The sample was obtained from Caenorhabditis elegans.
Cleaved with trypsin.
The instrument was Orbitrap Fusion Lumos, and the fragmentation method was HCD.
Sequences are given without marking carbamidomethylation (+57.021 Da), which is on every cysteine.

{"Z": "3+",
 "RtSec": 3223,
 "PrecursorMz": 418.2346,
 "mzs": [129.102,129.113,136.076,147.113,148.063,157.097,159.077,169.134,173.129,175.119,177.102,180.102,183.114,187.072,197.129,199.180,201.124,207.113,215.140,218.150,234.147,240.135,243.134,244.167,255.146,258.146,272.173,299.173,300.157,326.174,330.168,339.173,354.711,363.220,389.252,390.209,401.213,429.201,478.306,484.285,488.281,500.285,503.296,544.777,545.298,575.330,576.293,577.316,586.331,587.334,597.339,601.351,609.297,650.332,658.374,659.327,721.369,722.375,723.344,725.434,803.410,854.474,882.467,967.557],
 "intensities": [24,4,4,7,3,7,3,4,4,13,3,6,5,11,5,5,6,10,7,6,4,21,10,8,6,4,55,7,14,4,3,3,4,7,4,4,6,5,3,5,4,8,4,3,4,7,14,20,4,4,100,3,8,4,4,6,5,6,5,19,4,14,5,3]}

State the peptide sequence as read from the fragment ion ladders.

The precursor at m/z 418.2346 with charge 3+ has a neutral mass of 1251.682 Da.

From the C-terminus, the y series, with water plus one proton (19.018) as its origin:
y1 175.119: +156.101 = R
y2 272.173: +97.054 = P
y3 401.213: +129.040 = E
y4 500.285: +99.072 = V
y5 597.339: +97.054 = P
y6 725.434: +128.095 = K
y7 854.474: +129.040 = E
y8 967.557: +113.083 = L/I
Step from the final y ion to the whole peptide (MH+): 285.13 = a gap consistent with E + R, or V + W

What the steps support is {285.13}LEKPVEPR; they leave the rest open. Leu and Ile weigh the same, so both are written L.

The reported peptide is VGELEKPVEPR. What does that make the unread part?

285.13 = VGE (calculated 285.132)
Peptide mass: 1251.682 Da (calculated).

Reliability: 99%
Peak identities: 597.339: y5+, 272.173: y2+, 129.102: a2+, 577.316: y10++, 725.434: y6+, 300.157: internal GEL, 854.474: y7+, 175.119: y1+, 187.072: internal GE, 243.134: internal EL, 500.285: y4+, 215.140: internal EL-CO, 299.173: y5++, 157.097: b2+, 363.220: y6++, 401.213: y3+, 255.146: y2-NH3+, 484.285: y8++, 429.201: internal GELE, 197.129: internal PV, 258.146: a3+, 326.174: internal PVE, 129.113: imm(R), 169.134: internal PV-CO, 354.711: y6-NH3++, 967.557: y8+, 159.077: internal GE-CO